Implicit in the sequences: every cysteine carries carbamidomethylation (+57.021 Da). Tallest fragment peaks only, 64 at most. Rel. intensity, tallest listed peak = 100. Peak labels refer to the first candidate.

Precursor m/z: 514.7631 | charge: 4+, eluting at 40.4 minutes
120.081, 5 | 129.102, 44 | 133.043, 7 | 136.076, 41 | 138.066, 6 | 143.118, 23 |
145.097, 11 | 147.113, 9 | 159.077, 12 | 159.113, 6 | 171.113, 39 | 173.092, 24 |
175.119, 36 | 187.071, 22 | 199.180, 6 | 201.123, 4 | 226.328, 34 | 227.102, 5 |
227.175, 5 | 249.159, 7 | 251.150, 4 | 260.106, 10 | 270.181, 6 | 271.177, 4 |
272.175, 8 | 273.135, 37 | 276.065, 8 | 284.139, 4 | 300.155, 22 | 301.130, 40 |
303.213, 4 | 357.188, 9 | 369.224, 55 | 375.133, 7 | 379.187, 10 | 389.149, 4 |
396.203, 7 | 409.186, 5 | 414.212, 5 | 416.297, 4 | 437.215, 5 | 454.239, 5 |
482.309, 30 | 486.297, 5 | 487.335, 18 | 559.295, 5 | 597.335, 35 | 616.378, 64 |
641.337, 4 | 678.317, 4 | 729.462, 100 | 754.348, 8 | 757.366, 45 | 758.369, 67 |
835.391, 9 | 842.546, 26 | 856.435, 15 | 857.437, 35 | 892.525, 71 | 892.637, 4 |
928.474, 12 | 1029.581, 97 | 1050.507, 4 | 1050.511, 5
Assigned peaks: 129.102 [y1-H2O] | 136.076 [Y immonium] | 147.113 [y1] | 284.139 [y4++] | 357.188 [b3] | 437.215 [b4-NH3] | 454.239 [b4] | 835.391 [y7]
Ranked matches:
#1 KNNPEPWNKLGPNEQYK, 0.90
Modified residues: none | Molecular formula: C92H138N26O28 | Calculated monoisotopic mass: 2055.0174 Da | Precursor error: +2.9 ppm | Backbone bonds with an ion: 5 of 16
Probably mixed in: GELLEAIKR (2+), giving 175.119 [y1] | 187.071 [b2] | 300.155 [b3] | 303.213 [y2] | 416.297 [y3] | 487.335 [y4] | 616.378 [y5] | 729.462 [y6] | 842.546 [y7]

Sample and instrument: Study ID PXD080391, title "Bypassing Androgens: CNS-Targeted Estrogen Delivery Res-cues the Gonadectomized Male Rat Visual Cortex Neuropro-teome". The origin of the sample is Rattus norvegicus. Sample conditions: strain: Brown Norway; material: visual cortex; treatment: orchiectomy. Proteolytic enzyme: trypsin. Note that the instrument was Orbitrap Exploris 480.